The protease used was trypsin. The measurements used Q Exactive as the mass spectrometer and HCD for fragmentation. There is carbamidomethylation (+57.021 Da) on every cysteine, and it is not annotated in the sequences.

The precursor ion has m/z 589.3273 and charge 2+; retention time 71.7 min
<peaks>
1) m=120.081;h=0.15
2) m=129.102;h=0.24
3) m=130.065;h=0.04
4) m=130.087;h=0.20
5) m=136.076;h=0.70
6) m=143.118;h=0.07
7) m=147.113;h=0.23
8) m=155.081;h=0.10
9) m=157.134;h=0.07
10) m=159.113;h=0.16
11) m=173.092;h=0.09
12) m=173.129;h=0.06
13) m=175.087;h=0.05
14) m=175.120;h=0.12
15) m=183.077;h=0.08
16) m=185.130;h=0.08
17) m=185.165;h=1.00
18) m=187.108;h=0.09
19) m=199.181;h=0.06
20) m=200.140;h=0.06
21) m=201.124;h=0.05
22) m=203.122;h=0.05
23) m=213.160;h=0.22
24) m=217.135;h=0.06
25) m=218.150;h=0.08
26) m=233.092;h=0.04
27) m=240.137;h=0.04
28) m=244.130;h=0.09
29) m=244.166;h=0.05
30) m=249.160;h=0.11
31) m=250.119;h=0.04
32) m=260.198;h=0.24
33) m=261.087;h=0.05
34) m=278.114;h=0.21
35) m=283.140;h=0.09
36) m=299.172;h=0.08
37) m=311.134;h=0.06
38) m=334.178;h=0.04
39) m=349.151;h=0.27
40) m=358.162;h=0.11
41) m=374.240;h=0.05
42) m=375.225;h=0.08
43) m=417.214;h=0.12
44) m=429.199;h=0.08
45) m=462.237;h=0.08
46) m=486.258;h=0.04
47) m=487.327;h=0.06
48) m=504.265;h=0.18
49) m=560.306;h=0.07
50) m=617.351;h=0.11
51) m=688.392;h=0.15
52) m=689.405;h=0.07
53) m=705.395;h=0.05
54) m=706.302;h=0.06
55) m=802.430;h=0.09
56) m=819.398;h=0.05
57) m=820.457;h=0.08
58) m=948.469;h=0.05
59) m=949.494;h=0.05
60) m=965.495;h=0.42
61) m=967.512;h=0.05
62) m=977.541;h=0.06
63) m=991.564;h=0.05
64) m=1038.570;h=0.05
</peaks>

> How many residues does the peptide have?
Number of residues: 10.

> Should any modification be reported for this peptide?
No.

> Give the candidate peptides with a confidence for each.
1. VIYNAIEDIK, confident, 99%

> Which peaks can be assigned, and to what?
147.113 -> y1; 260.198 -> y2; 375.225 -> y3; 504.265 -> y4; 617.351 -> y5; 688.392 -> y6; 802.430 -> y7; 965.495 -> y8; 213.160 -> b2; 129.102 -> y1-18; 130.087 -> y1-17; 486.258 -> y4-18; 948.469 -> y8-17; 185.165 -> a2; 157.134 -> internal AI-28; 185.130 -> internal AI; 250.119 -> internal YN-28; 278.114 -> internal YN; 299.172 -> internal NAI; 349.151 -> internal YNA; 358.162 -> internal IED; 429.199 -> internal AIED; 462.237 -> internal IYNA; 136.076 -> imm(Y)